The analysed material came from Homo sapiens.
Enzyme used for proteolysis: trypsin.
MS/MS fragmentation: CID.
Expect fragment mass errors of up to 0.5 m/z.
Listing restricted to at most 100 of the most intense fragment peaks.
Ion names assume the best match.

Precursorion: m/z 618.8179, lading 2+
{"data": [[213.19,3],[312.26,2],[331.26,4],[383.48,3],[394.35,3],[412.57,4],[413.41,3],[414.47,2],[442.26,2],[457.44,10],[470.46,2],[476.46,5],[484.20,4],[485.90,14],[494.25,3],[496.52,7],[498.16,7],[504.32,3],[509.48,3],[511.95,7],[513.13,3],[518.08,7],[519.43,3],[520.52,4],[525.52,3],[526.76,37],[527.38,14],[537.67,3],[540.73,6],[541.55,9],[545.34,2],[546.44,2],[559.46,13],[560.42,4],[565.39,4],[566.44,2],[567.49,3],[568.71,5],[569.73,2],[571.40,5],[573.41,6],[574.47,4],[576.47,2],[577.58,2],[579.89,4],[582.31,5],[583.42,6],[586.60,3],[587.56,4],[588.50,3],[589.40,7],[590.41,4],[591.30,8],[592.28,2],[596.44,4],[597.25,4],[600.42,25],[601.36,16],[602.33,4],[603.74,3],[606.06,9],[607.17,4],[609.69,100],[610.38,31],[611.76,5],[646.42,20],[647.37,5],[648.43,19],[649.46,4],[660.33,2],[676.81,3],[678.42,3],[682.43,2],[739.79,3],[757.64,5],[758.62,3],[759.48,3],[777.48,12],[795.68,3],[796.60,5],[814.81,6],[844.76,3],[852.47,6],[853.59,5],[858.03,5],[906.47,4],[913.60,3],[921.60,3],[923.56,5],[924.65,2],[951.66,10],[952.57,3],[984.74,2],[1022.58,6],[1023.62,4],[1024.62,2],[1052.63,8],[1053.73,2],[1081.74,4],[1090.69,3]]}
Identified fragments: {"y3": 331.26, "b4-H2O": 442.26, "y9++": 526.76, "b5-H2O": 571.40, "b5": 589.40, "precursor-H2O++": 609.69, "y6": 648.43, "y6 M+1": 649.46, "y7": 777.48, "b8": 906.47, "y8": 951.66, "y8 M+1": 952.57, "y9": 1052.63, "y9 M+1": 1053.73, "b10": 1090.69}
Likeliest peptide: ALTC(pam)EPGYALK (highly likely, 85%); else ALTC(pam)EGPYALK (less likely, 5%)
Two adjacent residues could be the other way round.
Modified residues: propionamide on C4
Monoisotopic mass: 1235.6220 Da
Precursor error: -0.6 ppm
Intensity explained: 33%
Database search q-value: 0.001
From protein: Fibulin-2 (FBLN2, P98095)
Observed mass: 1235.621 Da
Order not shown by the fragments: A1-L2, P6-Y8, A9-L10